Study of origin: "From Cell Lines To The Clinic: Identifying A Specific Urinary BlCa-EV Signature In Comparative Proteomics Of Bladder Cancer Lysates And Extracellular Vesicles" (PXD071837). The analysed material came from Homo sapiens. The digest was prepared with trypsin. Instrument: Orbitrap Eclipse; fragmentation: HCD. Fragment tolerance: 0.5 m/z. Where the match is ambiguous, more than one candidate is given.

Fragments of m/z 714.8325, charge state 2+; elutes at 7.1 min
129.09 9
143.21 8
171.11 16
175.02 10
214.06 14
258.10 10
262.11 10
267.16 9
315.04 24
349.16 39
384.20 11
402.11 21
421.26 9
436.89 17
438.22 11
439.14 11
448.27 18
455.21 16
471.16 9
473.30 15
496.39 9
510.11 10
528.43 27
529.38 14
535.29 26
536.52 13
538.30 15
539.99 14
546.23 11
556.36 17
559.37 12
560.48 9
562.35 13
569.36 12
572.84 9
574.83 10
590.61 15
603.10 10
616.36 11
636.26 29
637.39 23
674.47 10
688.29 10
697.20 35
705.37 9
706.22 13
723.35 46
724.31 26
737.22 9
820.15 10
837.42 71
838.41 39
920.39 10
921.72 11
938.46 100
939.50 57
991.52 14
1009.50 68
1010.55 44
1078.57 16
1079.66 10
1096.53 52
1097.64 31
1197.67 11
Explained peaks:
938.46  y9
837.42  y8
1009.50  y10
939.50  y9 iso1
1096.53  y11
723.35  y7
1010.55  y10 iso1
838.41  y8 iso1
349.16  y3
1097.64  y11 iso1
636.26  y6
535.29  y5
724.31  y7 iso1
315.04  b4-H2O
402.11  b5-H2O
448.27  y4
1078.57  y11-H2O
473.30  b6-H2O
991.52  y10-H2O
214.06  b3-H2O
1197.67  y12
175.02  y1
1079.66  y11-H2O iso1
262.11  y2
688.29  b8-H2O
705.37  y7-H2O
Likeliest peptide: GSSTSATNSTSVSSR
Estimated confidence: 0.99
Modified residues: none
Monoisotopic mass: 1427.6488 Da
Error: +1.1 ppm
Protein: PCNA-associated factor (PCLAF, Q15004)
Species: Homo sapiens
Order not shown by the fragments: G1-S3